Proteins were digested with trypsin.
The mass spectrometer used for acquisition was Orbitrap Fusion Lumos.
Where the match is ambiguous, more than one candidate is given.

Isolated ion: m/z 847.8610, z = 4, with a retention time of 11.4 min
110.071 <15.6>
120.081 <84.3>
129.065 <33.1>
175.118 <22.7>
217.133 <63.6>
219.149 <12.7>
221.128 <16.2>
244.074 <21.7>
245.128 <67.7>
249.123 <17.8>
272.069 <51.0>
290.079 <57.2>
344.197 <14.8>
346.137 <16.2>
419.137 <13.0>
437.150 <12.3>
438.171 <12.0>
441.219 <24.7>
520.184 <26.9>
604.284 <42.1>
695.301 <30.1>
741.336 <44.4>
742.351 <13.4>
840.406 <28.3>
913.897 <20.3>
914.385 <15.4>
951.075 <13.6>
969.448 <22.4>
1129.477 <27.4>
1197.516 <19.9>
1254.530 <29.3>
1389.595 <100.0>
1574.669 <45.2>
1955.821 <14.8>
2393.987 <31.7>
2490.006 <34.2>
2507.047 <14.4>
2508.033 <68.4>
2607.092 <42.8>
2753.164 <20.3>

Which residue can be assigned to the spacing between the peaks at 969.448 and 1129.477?
The gap comes to 160.029. The residue that fits is cysteine (C) with carbamidomethylation, residue mass 160.031.

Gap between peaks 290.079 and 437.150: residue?
The spacing comes out at 147.071. That corresponds to phenylalanine (F), residue mass 147.068.

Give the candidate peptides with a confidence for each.
EC(cam)FTPFVNGSFFEHDGQPYC(cam)EVHYHER
Certainty: 0.99

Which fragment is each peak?
imm H 110.071, imm F 120.081, y1 175.118, int(PF-28) 217.133, int(FT-28) 221.128, int(PF) 245.128, int(FT) 249.123, b2-18 272.069, b2 290.079, int(PFV) 344.197, b3-18 419.137, b3 437.150, int(HDGQ) 438.171, y3 441.219, b4-18 520.184, y4 604.284, y10^2 695.301, y5 741.336, y6 840.406, y14^2 913.897, y23^3 951.075, y7 969.448, y8 1129.477, y19^2 1197.516, y20^2 1254.530, y10 1389.595, y12 1574.669, y15 1955.821, y19 2393.987, y20-18 2490.006, y20 2508.033, y21 2607.092

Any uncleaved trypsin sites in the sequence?
There are none.

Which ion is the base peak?
At m/z 1389.595: y10, corresponding to the last 10 residues (PYCEVHYHER), charge 1+.

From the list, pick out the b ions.
b2 and b3.